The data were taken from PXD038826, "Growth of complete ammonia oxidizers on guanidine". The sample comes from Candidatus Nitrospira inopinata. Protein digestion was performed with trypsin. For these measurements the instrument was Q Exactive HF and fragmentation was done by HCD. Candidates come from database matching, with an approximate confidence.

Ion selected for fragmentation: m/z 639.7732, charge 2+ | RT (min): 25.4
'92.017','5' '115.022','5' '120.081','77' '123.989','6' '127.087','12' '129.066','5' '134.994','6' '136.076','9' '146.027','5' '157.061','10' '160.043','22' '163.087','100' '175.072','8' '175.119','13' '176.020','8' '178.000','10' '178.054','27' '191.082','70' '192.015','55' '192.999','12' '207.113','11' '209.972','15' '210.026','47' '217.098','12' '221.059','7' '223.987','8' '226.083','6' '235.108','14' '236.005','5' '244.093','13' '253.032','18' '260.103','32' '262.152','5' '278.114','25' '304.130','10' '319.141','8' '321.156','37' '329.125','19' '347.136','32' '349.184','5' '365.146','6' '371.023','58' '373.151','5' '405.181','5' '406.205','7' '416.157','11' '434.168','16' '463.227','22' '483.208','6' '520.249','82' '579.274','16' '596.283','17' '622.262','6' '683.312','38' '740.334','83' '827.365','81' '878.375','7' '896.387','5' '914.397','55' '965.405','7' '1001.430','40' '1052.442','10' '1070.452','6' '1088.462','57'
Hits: {"[Carbamyl]-FSSSSGYGGGSSR": 0.90}
PTMs: carbamylation on the N-terminus; Calculated mass: 1277.5273 Da; Mass error: +3.6 ppm; Share of listed intensity explained: 62%; Cleavages seen: 12 of 12; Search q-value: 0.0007; Protein: Keratin, type I cytoskeletal 9 (KRT9, P35527); Position in protein: 47-59; Precursor neutral mass: 1277.532 Da; Residues whose order the peaks leave open: none
Ion assignments:
* 120.081 = F immonium
* 136.076 = Y immonium
* 157.061 = internal SS-H2O
* 163.087 = a_1
* 175.072 = internal SS
* 175.119 = y_1
* 191.082 = b_1
* 260.103 = b_2-H2O
* 262.152 = y_2
* 278.114 = b_2
* 347.136 = b_3-H2O
* 349.184 = y_3
* 365.146 = b_3
* 405.181 = y_9-H2O(2+)
* 406.205 = y_4
* 434.168 = b_4-H2O
* 463.227 = y_5
* 520.249 = y_6
* 683.312 = y_7
* 740.334 = y_8
* 827.365 = y_9
* 896.387 = y_10-H2O
* 914.397 = y_10
* 1001.430 = y_11
* 1070.452 = y_12-H2O
* 1088.462 = y_12